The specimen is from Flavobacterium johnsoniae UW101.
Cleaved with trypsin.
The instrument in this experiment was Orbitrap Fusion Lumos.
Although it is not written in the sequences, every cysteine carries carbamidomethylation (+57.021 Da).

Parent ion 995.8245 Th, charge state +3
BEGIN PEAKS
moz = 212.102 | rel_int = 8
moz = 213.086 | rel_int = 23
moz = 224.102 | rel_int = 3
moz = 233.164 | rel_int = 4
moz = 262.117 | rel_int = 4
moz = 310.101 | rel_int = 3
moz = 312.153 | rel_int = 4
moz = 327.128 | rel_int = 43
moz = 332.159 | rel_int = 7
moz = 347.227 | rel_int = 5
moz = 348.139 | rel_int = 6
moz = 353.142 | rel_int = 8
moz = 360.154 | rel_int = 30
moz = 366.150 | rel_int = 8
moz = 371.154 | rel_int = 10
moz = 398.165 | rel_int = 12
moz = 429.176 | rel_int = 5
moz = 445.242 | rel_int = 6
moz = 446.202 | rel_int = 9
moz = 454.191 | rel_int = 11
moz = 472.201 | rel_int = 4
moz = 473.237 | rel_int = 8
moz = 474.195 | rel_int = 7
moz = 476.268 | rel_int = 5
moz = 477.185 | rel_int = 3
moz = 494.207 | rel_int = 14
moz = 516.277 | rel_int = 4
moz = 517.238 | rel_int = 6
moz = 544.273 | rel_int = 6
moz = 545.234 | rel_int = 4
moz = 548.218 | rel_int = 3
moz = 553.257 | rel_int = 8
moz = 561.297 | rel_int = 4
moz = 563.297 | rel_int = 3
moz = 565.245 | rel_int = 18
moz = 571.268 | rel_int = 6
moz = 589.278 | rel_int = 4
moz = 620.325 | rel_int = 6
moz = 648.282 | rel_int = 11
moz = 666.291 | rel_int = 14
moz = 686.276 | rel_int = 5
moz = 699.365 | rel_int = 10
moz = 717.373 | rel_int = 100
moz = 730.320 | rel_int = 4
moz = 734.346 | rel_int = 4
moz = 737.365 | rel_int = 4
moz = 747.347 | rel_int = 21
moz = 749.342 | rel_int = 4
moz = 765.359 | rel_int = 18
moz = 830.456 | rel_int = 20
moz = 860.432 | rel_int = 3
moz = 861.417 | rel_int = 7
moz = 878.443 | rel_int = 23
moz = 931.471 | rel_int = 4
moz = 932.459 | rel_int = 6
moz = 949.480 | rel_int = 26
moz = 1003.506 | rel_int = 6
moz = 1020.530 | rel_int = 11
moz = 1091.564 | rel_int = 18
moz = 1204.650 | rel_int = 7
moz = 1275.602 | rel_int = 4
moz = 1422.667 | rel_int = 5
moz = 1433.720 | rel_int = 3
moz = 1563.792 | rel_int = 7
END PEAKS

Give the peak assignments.
347.227 (y3 +TVK), 476.268 (y4 +E), 563.297 (y5 +S), 620.325 (y6 +G), 717.373 (y7 +P), 830.456 (y8 +L), 1020.530 (y9 +W(+3.99)), 1091.564 (y10 +A), 1204.650 (y11 +L), 1563.792 (y14 +PDF), 366.150 (b3 +NNH), 494.207 (b4 +Q), 565.245 (b5 +A), 666.291 (b6 +T), 765.359 (b7 +V), 878.443 (b8 +I), 949.480 (b9 +A), 1275.602 (b12 +PND), 1422.667 (b13 +F), 699.365 (y7-H2O), 1003.506 (y9-NH3), 348.139 (b3-H2O), 477.185 (b4-NH3), 548.218 (b5-NH3), 648.282 (b6-H2O), 747.347 (b7-H2O), 860.432 (b8-H2O), 861.417 (b8-NH3), 931.471 (b9-H2O), 932.459 (b9-NH3), 737.365 (a7), 212.102 (int. PN), 213.086 (int. PD), 262.117 (int. AW(+3.99)), 327.128 (int. PND), 360.154 (int. DFP), 371.154 (int. PGSE), 398.165 (int. APND), 472.201 (int. PGSET), 473.237 (int. PDFL), 474.195 (int. PNDF), 544.273 (int. PDFLA), 571.268 (int. PGSETV), 686.276 (int. PNDFPD), 734.346 (int. PDFLAW(+3.99))

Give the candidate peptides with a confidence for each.
#1 NNHQATVIAPNDFPDFLAW(+3.99)LPGSETVK (0.90)

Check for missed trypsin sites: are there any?
The peptide contains none.

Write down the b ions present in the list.
b3, b4, b5, b6, b7, b8, b9, b12 and b13.

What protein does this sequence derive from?
Phosphoesterase, RecJ domain protein (Fjoh_2370, A5FHC2), residues 45 to 71.

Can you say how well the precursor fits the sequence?
m/z (calc) = 995.8296; error = -5.1 ppm.